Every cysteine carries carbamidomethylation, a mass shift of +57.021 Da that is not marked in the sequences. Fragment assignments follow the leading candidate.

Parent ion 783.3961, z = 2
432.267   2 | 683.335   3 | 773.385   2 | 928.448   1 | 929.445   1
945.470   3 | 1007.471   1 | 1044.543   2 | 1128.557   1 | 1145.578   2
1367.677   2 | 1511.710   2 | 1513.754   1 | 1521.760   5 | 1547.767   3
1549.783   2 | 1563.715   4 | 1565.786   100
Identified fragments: 432.267 -> y3 | 773.385 -> y6 | 945.470 -> y8 | 1044.543 -> y9 | 1145.578 -> y10 | 683.335 -> y12(2+) | 928.448 -> y8-NH3 | 1128.557 -> y10-NH3 | 1565.786 -> parent
Suggested sequence: TVGYTVTAPEDTRR - 90%
Chemical formula: C66H108N20O24 | Neutral mass: 1564.778 Da | Residues whose order the peaks leave open: T1-V2, G3-Y4, T7-A8, P9-D11, T12-R14

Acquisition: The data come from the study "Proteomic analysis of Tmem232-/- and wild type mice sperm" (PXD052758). The sample under study is from Mus musculus. Digestion: trypsin. MS/MS acquired on timsTOF Pro. Processing: isotope clusters collapsed and converted to charge 1; other peaks left as measured.